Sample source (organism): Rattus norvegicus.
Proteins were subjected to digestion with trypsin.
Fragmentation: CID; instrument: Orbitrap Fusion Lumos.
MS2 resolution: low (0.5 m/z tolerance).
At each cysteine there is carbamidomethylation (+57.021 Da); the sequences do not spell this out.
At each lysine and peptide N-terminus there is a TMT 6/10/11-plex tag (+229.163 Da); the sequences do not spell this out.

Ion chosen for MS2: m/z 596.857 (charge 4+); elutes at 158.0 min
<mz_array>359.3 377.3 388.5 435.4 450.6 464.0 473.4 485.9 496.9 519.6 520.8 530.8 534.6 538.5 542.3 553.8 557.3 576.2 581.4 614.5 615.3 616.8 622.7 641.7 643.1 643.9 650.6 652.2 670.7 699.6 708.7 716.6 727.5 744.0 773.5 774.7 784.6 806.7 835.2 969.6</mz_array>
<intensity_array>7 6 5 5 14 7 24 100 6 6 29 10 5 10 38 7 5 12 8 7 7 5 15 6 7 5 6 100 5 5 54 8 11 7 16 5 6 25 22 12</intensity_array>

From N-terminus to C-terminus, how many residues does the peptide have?
Number of residues: 18.

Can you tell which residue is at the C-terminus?
Lysine, written K.

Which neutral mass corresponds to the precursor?
Neutral mass = 4 × (m/z − 1.00728) = 2383.399 Da.

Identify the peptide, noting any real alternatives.
VVDALGNAIDGKGPVGSK
Posterior probability: 99%
Competing matches: none

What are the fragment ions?
542.3 (b9^2); 614.5 (b4); 652.2 (y9^2); 708.7 (y10^2); 716.6 (y5); 727.5 (b5); 744.0 (y11^2); 773.5 (y6); 784.6 (b6); 806.7 (b12^2); 835.2 (b13^2); 969.6 (b8)